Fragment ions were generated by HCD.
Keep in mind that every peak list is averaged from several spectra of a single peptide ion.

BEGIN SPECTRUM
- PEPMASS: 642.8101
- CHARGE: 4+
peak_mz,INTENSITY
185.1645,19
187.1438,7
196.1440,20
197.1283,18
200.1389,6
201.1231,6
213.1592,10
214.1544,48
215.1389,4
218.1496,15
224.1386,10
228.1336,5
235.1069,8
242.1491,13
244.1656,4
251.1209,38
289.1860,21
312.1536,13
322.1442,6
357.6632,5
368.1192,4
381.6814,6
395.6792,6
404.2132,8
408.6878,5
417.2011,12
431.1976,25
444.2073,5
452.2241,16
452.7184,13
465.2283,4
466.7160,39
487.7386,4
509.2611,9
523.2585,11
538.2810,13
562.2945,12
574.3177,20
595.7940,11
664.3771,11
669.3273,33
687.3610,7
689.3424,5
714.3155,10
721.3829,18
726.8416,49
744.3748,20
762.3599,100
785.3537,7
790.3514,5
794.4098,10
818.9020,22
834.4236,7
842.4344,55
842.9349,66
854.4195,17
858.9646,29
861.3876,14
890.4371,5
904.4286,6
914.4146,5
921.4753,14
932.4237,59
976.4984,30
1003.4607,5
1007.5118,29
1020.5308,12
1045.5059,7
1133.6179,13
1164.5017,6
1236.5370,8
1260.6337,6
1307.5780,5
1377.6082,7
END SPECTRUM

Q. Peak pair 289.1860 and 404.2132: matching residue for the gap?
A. For a gap of 115.0272, the match is aspartate (D), with residue mass 115.0269.

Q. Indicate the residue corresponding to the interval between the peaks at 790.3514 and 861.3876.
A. Taking the difference yields 71.0362, in agreement with alanine (A), residue mass 71.0371.

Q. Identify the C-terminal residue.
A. Lysine (K).

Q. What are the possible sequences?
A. FKDHDFAAIADFDMVRN[+0.9840]AVDAAK (high, 99%)

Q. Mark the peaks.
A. 200.14 is y(2)-18 | 201.12 is y(2)-17 | 218.15 is y(2) | 289.19 is y(3) | 322.14 is b(5)^2 | 368.12 is internal-DHD | 395.68 is b(6)^2 | 404.21 is y(4) | 431.20 is b(7)^2 | 466.72 is b(8)^2 | 523.26 is b(9)^2 | 538.28 is y(10)^2 | 574.32 is y(6) | 595.79 is y(11)^2 | 669.33 is y(12)^2 | 689.34 is y(7) | 726.84 is y(13)^2 | 762.36 is y(14)^2 | 790.35 is b(6) | 818.90 is y(15)^2 | 854.42 is y(16)^2 | 861.39 is b(7) | 904.43 is a(8) | 914.41 is b(8)-18 | 932.42 is b(8) | 1045.51 is b(9)

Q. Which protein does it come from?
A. Purine nucleoside phosphorylase DeoD-type (deoD, P0ABP8), residues 121 to 143.

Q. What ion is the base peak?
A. m/z 762.3599 represents y(14)^2, namely the last 14 residues (ADFDMVRNAVDAAK), charge 2+.